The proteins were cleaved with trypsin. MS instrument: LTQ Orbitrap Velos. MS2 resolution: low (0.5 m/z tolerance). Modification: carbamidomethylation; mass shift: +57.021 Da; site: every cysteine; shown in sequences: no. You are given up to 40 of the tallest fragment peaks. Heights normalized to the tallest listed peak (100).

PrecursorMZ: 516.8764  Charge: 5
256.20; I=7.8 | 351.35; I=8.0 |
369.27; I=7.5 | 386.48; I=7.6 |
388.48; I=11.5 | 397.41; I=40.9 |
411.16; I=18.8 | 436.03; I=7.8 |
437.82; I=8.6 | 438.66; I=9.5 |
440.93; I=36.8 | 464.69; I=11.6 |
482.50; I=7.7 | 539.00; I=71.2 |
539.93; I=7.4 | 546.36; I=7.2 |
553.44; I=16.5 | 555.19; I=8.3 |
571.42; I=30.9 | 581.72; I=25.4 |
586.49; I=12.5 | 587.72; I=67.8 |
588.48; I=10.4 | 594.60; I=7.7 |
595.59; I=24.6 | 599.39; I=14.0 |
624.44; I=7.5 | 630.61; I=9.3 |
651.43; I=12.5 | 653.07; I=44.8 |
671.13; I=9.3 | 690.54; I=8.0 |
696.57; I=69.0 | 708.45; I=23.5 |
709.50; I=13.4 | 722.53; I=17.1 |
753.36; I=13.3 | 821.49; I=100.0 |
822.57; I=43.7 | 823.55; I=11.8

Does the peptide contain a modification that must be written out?
No reportable modification.

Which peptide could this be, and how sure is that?
AVGHLDDLPGTLSDLSDLHAHKLR
Confidence in the match: confident

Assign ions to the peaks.
437.82: y7^2+ | 539.00: b11^2+ or y9^2+ | 553.44: y4 | 555.19: y15^3+ | 587.72: y16^3+ | 595.59: b12^2+ or y10^2+ | 624.44: y5 | 653.07: y11^2+ or b19^3+ | 696.57: y12^2+ or b14^2+ | 708.45: b7 | 709.50: b7 iso1 | 722.53: b21^3+ | 753.36: y13^2+ or b15^2+ | 821.49: b8 | 822.57: b8 iso1

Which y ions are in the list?
y4, y5, y7, y15 and y16.

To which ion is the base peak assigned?
The signal at m/z 821.49 is annotated b8: the first 8 residues (AVGHLDDL), charge 1+.

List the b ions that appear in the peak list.
b7, b8 and b21.